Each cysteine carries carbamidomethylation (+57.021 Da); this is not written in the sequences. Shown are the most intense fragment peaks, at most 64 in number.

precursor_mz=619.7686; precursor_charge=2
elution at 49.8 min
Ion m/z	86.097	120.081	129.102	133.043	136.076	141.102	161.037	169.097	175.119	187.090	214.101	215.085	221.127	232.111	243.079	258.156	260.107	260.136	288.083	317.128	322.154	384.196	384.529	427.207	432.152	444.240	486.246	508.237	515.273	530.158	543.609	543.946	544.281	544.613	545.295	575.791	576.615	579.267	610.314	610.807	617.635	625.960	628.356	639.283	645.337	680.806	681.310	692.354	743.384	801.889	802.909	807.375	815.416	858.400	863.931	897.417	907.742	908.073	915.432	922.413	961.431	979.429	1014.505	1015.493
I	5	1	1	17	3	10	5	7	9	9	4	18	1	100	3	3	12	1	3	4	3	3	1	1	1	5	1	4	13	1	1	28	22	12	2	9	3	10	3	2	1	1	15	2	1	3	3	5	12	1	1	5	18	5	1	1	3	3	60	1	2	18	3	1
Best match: CVGDDIAWM[Oxidation]R (almost certain, 99%)
PTMs: oxidation on M9
Molecular formula: C51H79N15O17S2
Mass error: +0.5 ppm
Bonds covered: 8 of 9
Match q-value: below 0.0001
Order not fixed by the main ion series: C1-V2
What each peak is: 175.119 [y1] | 322.154 [y2] | 508.237 [y3] | 579.267 [y4] | 692.354 [y5] | 807.375 [y6] | 922.413 [y7] | 979.429 [y8] | 260.107 [b2] | 317.128 [b3] | 432.152 [b4] | 258.156 [y2-CH4SO] | 515.273 [y4-CH4SO] | 628.356 [y5-CH4SO] | 743.384 [y6-CH4SO] | 915.432 [y8-CH4SO] | 1014.505 [y9-CH4SO] | 133.043 [a1] | 232.111 [a2] | 288.083 [internal GDD] | 86.097 [immonium L/I]

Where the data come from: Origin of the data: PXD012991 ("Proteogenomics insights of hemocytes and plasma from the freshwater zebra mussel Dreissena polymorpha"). Taxon: Dreissena polymorpha. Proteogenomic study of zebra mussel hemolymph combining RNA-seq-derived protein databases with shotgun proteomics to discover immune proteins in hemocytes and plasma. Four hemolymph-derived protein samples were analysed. Enzyme: trypsin. Acquisition instrument: Q Exactive.